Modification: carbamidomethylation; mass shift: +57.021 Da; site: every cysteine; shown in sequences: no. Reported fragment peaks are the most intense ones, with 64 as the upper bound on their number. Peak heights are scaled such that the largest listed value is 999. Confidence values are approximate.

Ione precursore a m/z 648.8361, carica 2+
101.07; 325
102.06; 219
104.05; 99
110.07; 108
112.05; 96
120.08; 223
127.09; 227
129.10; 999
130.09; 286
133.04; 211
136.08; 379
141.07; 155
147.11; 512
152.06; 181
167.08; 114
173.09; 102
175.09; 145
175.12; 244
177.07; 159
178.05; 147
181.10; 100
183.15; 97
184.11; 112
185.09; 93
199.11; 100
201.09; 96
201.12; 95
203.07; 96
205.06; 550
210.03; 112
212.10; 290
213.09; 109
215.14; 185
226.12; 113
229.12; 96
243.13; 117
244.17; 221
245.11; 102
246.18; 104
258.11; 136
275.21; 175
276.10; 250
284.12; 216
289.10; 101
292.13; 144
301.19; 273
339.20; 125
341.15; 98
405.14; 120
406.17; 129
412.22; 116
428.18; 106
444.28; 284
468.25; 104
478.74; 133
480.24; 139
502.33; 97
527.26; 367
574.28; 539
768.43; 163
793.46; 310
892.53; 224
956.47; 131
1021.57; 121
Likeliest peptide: M[Oxidation]GAEVYQNLKK 99%
Molecular formula: C56H93N15O18S | Calculated monoisotopic mass: 1295.6544 Da | Precursor mass error: +2.5 ppm | Matched intensity: 46% | Backbone bonds with an ion: 7 of 10 | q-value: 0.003 | Order not fixed by the main ion series: M1-G2, Y6-Q7, N8-L9
Fragment matches:
y1	147.11
y2	275.21
y4	502.33
y6	793.46
y7	892.53
y8	1021.57
b2	205.06
b3	276.10
b4	405.14
y1-H2O	129.10
y1-NH3	130.09
b2-CH4SO	141.07
b3-CH4SO	212.10
b4-CH4SO	341.15
a2	177.07
int GAE	258.11
int YQN	406.17
Q immonium	101.07
E immonium	102.06
M immonium	104.05
Y immonium	136.08

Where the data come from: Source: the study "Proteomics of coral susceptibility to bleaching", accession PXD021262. Experimental condition: organism: Montipora capitata; material: coral tissue and skeletal matrix. Proteins were proteolysed with trypsin. The instrument in this experiment was Q Exactive; ions were fragmented by HCD.